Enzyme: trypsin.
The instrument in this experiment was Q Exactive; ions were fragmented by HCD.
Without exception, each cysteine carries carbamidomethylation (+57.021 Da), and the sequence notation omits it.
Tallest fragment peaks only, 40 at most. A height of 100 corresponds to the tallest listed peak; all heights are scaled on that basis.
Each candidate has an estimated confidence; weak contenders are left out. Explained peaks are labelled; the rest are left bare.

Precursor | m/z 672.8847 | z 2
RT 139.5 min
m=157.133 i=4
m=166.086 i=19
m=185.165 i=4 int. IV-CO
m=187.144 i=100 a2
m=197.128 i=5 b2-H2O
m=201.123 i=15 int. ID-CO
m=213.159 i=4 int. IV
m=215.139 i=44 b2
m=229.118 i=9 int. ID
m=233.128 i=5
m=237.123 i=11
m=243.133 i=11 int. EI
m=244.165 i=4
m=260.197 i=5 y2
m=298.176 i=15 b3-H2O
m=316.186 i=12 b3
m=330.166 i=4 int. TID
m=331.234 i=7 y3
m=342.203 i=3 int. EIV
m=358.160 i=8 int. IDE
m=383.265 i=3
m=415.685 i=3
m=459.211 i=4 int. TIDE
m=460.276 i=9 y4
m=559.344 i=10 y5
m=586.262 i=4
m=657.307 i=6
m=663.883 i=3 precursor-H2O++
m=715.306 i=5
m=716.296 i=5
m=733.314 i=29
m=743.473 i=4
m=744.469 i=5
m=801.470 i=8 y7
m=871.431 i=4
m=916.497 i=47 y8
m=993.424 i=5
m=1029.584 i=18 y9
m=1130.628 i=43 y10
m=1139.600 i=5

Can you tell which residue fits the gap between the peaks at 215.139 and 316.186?
The match is threonine (T): gap 101.047, residue mass 101.048.

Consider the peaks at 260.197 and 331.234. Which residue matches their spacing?
A difference of 71.037 is observed; it matches alanine (A), residue mass 71.037.

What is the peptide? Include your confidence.
TLTIDEIVEAIK
Probability: 0.99
Could also be: n/a

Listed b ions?
b2 and b3.

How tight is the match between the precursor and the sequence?
m/z calculated: 672.8847. Resulting error: 0.0 ppm.

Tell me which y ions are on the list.
y2, y3, y4, y5, y7, y8, y9 and y10.

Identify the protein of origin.
Large ribosomal subunit protein bL12 (rplL, P0A466), residues 3 to 14.